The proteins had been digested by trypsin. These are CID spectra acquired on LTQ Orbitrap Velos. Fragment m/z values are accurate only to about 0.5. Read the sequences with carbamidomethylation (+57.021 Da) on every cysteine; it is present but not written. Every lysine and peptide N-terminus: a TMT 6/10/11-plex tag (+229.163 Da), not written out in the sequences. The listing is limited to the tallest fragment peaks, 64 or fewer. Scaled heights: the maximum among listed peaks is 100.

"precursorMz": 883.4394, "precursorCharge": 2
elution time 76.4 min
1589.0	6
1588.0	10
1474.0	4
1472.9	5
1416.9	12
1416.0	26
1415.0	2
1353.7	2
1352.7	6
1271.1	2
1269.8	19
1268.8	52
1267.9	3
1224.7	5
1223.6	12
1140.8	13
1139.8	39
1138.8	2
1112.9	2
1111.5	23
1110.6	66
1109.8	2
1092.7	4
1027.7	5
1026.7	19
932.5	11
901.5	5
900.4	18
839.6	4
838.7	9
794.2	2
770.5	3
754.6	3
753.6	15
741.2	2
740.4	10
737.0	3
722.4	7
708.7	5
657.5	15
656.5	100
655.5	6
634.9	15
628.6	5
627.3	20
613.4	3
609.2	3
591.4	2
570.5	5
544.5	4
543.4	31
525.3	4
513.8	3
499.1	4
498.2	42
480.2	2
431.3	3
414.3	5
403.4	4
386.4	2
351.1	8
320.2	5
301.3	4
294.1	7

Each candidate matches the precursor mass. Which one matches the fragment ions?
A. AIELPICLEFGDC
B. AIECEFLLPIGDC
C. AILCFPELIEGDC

Answer A: AIELPICLEFGDC.

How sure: 0.99
Peak annotations: y2 294.1; y3 351.1; y4 498.2; y5 627.3; y6 740.4; y7 900.4; y9 1110.6; y10 1223.6; y11 1352.7; b1 301.3; b2 414.3; b3 543.4; b4 656.5; b5 753.6; b7 1026.7; b8 1139.8; b9 1268.8; b10 1416.0; b11 1472.9; b12 1588.0; y4-H2O 480.2; y5-H2O 609.2; y6-H2O 722.4; b3-H2O 525.3; a2 386.4; a4 628.6; a6 838.7; y4 isotope 499.1; b3 isotope 544.5; b4 isotope 657.5; y6 isotope 741.2; b5 isotope 754.6; y7 isotope 901.5; b7 isotope 1027.7; y9 isotope 1111.5; b8 isotope 1140.8; y10 isotope 1224.7; b9 isotope 1269.8; y11 isotope 1353.7; b10 isotope 1416.9; b11 isotope 1474.0; b12 isotope 1589.0